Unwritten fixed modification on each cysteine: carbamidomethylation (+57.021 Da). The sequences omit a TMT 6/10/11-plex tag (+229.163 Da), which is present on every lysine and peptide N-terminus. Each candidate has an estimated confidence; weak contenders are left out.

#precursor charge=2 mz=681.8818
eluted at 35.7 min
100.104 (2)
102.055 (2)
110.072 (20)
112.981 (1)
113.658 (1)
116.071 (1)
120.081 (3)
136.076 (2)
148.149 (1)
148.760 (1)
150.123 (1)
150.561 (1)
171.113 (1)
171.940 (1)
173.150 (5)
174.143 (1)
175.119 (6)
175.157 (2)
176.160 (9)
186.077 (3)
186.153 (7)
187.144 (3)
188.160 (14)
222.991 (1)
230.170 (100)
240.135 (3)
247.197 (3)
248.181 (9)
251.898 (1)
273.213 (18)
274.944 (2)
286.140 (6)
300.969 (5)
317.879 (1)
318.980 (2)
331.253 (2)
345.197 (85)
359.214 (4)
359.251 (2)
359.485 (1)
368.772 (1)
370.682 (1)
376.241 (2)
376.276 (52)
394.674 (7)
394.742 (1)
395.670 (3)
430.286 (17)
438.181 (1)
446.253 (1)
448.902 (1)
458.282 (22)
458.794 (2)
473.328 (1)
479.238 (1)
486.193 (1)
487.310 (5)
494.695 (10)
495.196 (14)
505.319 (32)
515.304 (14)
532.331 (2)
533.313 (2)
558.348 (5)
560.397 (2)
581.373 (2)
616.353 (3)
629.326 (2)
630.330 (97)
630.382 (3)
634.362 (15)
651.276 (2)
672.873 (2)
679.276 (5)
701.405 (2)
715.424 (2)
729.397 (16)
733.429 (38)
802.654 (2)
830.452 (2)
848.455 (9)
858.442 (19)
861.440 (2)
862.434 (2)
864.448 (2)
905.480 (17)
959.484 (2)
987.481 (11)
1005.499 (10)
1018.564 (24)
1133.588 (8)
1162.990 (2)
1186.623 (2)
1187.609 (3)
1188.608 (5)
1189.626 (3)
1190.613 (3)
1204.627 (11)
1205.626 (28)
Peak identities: immonium E (102.055), internal-LG (171.113), cleaved tag (230.170), internal-LGD (286.140), b_1 (345.197), y_1-NH3 (359.251), y_1 (376.276), a_2 (430.286), b_2 (458.282), a_3 (487.310), y_2 (505.319), b_3 (515.304), y_3-H2O (616.353), b_4 (630.330), y_3 (634.362), prec-H2O^2+ (672.873), a_5 (701.405), y_4-H2O (715.424), b_5 (729.397), y_4 (733.429), y_5-H2O (830.452), y_5 (848.455), b_6 (858.442), y_6 (905.480), a_7 (959.484), b_7 (987.481), y_7 (1018.564)
Sequences that fit:
1) DLGDVEEK	almost certain, 99%
Mods: only the fixed ones | Chemical formula: C53[13C]8H101N11[15N]2O21 | Calculated monoisotopic mass: 1361.7444 Da | Share of listed intensity explained: 67% | Organism: Mus musculus | Observed mass: 1361.749 Da | Stretches of unproven order: none

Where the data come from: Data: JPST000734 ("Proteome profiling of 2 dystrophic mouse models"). Sample: Mus musculus. Cleavage enzyme: trypsin. Note that the data were acquired on Q Exactive with HCD fragmentation.